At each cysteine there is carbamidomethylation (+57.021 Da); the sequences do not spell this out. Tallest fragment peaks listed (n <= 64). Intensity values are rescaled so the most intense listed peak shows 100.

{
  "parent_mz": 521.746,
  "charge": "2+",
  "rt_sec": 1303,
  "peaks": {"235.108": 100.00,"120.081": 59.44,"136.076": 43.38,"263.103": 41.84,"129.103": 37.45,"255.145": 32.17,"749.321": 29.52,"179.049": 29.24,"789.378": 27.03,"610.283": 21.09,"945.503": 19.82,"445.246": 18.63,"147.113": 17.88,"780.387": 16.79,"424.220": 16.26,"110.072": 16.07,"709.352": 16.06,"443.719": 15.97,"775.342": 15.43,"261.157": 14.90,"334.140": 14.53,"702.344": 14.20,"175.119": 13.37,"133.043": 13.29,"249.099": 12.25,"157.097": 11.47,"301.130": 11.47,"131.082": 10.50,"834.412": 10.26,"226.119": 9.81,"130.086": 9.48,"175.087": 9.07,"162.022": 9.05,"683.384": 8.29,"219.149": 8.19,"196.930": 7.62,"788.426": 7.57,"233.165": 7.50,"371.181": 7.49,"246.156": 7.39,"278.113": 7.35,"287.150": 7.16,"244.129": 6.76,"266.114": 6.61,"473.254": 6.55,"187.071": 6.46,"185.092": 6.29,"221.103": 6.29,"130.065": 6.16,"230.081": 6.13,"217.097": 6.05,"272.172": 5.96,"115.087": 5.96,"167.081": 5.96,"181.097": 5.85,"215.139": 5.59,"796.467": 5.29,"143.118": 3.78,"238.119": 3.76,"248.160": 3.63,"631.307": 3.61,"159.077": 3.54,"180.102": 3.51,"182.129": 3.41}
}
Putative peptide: DFAVGEYNK (confidence 0.99)
Mods: none
Bonds covered: 6 of 8
Protein's organism: Homo sapiens
Observed mass: 1041.477 Da
Peptide ends: one end was not made by the enzyme
Residues the ladder does not order: D1-F2, G5-E6
Fragment annotation: y(1) +K (147.113), y(2) +N (261.157), y(3) +Y (424.220), y(5) +GE (610.283), y(6) +V (709.352), y(7) +A (780.387), b(2) +DF (263.103), b(3) +A (334.140), y(1)-H2O (129.103), y(1)-NH3 (130.086), y(2)-NH3 (244.129), a(2) (235.108), internal VG (157.097), internal GE-CO (159.077), internal GE (187.071), internal YN (278.113), immonium F (120.081), immonium Y (136.076)

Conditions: The material is from Homo sapiens. Recorded for this sample: material: sputum. Digested with trypsin. Which instrument? Q Exactive HF.